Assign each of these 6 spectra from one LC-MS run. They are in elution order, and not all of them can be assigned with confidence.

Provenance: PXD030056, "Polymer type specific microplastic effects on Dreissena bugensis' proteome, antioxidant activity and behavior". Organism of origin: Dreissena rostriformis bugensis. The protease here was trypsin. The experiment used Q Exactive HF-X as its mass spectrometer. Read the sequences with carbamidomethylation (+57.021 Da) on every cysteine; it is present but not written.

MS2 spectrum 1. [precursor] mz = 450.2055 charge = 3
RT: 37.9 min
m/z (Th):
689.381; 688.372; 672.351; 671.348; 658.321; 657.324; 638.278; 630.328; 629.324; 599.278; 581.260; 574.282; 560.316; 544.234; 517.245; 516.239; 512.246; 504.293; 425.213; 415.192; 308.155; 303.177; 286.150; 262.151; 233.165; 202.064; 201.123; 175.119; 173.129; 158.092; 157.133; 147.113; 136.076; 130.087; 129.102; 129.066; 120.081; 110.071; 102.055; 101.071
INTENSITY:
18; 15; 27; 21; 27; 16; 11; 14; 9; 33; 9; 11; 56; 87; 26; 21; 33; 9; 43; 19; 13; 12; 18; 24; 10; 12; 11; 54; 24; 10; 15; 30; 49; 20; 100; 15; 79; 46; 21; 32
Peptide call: TKEEFDSSYSR - confident
PTMs: none
Calculated monoisotopic mass: 1347.5943 Da
Intensity explained: 39%
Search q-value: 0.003
Annotated peaks: 544.234 -> b9++; 120.081 -> immonium F; 175.119 -> y1+; 136.076 -> immonium Y; 425.213 -> y3+; 512.246 -> y4+; 599.278 -> y5+; 262.151 -> y2+; 102.055 -> immonium E; 158.092 -> y1-NH3+

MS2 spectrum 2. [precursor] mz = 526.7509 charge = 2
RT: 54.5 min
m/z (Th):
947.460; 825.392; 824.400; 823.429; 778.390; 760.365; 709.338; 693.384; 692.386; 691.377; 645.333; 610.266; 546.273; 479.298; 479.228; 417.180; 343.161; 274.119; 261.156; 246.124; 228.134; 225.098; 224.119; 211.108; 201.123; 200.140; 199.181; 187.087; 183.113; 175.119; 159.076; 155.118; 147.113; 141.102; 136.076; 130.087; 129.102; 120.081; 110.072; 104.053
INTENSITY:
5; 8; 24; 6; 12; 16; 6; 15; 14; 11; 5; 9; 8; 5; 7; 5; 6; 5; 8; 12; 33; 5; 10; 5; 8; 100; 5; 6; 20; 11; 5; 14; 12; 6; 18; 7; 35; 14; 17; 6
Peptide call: NLDVMAM(ox)NK via the M+1 peak - fairly confident / NLDVM(ox)AMNK via the M+1 peak - doubtful
The doubt is over which residue is modified.
PTMs: oxidation on M7
Calculated monoisotopic mass: 1050.4838 Da
Intensity explained: 50%
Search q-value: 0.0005
Annotated peaks, assuming the first: 200.140 -> a2+; 129.102 -> y1-H2O+; 228.134 -> b2+; 760.365 -> y7-CH4SO+; 147.113 -> y1+; 610.266 -> y5+; 546.273 -> y5-CH4SO+; 261.156 -> y2+; 479.228 -> y4+; 130.087 -> y1-NH3+; 343.161 -> b3+; 104.053 -> immonium M; 709.338 -> y6+; 211.108 -> b2-NH3+; 417.180 -> internal DVMA

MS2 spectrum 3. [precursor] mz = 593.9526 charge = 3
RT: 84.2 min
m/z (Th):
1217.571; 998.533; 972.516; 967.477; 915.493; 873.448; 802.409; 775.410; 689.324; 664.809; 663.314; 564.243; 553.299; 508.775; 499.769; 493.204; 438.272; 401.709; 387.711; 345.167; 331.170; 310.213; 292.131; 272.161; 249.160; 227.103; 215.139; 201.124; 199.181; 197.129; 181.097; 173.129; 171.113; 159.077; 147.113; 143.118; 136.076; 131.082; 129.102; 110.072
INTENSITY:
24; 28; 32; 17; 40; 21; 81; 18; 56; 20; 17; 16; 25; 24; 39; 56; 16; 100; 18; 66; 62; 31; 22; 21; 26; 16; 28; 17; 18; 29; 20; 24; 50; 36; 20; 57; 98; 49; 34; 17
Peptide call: unknown

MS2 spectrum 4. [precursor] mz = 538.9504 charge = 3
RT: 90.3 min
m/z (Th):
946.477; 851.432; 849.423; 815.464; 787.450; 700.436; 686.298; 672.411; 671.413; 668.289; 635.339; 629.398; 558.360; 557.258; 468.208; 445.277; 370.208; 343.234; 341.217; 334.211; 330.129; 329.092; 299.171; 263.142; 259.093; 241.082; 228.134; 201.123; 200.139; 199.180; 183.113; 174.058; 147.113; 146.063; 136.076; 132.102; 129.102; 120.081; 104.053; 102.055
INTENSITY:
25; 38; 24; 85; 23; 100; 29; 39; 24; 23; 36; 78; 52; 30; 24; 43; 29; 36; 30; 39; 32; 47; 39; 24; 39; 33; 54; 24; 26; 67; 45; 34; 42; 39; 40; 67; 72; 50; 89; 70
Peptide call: QVEEAEEVAAINLAK via the M+1 peak - confident
PTMs: none
Calculated monoisotopic mass: 1612.8308 Da
Intensity explained: 46%
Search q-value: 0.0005
Annotated peaks: 700.436 -> y7+; 629.398 -> y6+; 129.102 -> y1-H2O+; 102.055 -> immonium E; 228.134 -> b2+; 558.360 -> y5+; 445.277 -> y4+; 147.113 -> y1+; 299.171 -> internal AIN; 330.129 -> internal EEA; 557.258 -> b5+; 341.217 -> internal INL; 370.208 -> internal AAIN; 686.298 -> b6+; 200.139 -> a2+; 201.123 -> y2-NH3+; 468.208 -> b4-H2O+; 668.289 -> b6-H2O+

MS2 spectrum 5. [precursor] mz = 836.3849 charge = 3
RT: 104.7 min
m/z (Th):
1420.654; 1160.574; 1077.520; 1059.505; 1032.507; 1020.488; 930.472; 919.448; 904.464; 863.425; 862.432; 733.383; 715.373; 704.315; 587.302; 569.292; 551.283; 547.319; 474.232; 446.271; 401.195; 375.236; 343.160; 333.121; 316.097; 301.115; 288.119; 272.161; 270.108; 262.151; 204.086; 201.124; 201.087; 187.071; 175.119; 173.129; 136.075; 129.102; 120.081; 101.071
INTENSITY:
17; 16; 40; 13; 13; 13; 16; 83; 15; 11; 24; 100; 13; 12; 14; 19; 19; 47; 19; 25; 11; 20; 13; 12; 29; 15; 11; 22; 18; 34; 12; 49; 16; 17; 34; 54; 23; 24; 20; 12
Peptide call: no confident match

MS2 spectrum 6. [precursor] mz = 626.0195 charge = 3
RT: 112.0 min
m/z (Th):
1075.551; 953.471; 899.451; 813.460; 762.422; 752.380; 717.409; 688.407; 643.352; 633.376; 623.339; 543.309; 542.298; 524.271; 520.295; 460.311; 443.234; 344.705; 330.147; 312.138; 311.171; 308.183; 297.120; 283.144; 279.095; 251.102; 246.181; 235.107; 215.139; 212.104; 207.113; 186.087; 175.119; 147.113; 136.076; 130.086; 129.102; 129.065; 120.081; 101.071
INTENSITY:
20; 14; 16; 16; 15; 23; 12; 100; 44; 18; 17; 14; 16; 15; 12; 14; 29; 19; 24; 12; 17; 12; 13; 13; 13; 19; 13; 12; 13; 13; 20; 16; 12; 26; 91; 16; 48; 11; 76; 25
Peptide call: K(me)VMFVE(me)GQQIPMTLVK - tentative
Annotated peaks: 688.407 -> y6+; 120.081 -> immonium F; 129.102 -> y1-H2O+; 643.352 -> b11++; 443.234 -> internal IPMT; 147.113 -> y1+; 101.071 -> immonium Q; 330.147 -> internal PMT; 1075.551 -> b9+; 344.705 -> y6++; 542.298 -> internal PMTLV; 130.086 -> y1-NH3+; 762.422 -> b6+; 460.311 -> y4+; 246.181 -> y2+; 520.295 -> b4+; 312.138 -> internal PMT-H2O